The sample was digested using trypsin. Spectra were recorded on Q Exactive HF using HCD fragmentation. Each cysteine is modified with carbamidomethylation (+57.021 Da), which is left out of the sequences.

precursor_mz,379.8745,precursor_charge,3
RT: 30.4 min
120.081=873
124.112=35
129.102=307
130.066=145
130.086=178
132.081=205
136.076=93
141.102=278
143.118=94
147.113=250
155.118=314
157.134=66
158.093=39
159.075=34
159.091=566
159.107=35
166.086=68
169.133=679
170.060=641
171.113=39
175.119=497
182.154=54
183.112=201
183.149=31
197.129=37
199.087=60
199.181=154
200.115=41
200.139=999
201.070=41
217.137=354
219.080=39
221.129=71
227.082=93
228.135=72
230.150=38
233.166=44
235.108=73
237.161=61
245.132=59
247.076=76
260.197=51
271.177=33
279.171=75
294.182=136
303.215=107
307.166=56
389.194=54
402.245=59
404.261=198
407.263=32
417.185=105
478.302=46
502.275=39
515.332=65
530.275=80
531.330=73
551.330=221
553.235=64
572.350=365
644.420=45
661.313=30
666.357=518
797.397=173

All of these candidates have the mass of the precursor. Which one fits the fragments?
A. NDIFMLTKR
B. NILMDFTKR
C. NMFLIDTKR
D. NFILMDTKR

Pick B, NILMDFTKR.

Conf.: very strong
Identified fragments:
175.119,y1+
303.215,y2+
404.261,y3+
551.330,y4+
666.357,y5+
797.397,y6+
228.135,b2+
158.093,y1-NH3+
200.139,a2+
120.081,imm. F